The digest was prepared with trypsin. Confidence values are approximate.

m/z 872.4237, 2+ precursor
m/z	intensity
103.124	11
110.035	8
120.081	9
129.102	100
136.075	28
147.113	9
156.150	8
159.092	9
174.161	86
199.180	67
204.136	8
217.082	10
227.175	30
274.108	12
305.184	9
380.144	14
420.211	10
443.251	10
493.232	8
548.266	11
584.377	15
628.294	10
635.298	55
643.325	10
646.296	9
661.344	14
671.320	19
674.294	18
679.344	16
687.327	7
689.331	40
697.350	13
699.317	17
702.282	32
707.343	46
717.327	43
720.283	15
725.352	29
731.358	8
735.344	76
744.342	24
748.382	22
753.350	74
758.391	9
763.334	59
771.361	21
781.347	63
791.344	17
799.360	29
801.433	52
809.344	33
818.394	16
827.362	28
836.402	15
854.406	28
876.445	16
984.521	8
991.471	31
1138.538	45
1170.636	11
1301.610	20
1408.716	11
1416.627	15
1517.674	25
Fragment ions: [(147.113, "y1"), (204.136, "y2"), (305.184, "y3"), (420.211, "y4"), (548.266, "y5"), (635.298, "y6"), (748.382, "y7"), (876.445, "y8"), (991.471, "y9"), (1138.538, "y10"), (1301.610, "y11"), (1416.627, "y12"), (1517.674, "y13"), (227.175, "b2"), (443.251, "b4"), (129.102, "y1-H2O"), (731.358, "y7-NH3"), (199.180, "a2"), (380.144, "int(TDY)"), (493.232, "int(ITDY)"), (120.081, "immonium F"), (136.075, "immonium Y")]
Peptide candidates: {"LITDYFDQISQDTGK": "very high, 99%"}
Mods: none
Monoisotopic mass: 1742.8363 Da
Precursor error: -2.0 ppm
Intensity explained: 34%